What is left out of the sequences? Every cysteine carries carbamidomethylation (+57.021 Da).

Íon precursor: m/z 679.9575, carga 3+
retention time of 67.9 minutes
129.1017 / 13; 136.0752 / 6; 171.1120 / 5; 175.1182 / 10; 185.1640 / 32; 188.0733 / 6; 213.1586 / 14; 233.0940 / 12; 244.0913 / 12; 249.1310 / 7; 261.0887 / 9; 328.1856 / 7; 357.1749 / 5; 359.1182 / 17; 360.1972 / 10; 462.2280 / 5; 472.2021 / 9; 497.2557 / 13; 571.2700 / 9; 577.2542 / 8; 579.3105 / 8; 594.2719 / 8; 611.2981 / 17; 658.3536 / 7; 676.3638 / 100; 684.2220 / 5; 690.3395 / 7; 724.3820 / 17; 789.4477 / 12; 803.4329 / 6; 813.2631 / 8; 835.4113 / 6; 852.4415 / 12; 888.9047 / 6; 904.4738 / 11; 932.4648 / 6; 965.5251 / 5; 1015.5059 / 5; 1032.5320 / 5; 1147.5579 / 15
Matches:
- MEGDLNEMEIQLNHANR with an aluminium ion in place of three protons (+23.958 Da); the site is not settled 90%
Neutral mass: 2036.851 Da
Annotated peaks:
- y1, 175.1182
- a2, 233.0940
- y4++, 249.1310
- b2, 261.0887
- y3, 360.1972
- y4, 497.2557
- y5-NH3, 594.2719
- y5, 611.2981
- y6, 724.3820
- b7, 813.2631
- y7-NH3, 835.4113
- y7, 852.4415
- y8, 965.5251

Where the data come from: This sample is of Mus musculus origin. Sample conditions: strain: C57BL/6J; material: quadriceps muscle; extract: multiplexed kinase inhibitor bead enrichment. Peptides were produced with trypsin as the protease. Fragment spectra were generated by HCD and measured on Q Exactive HF.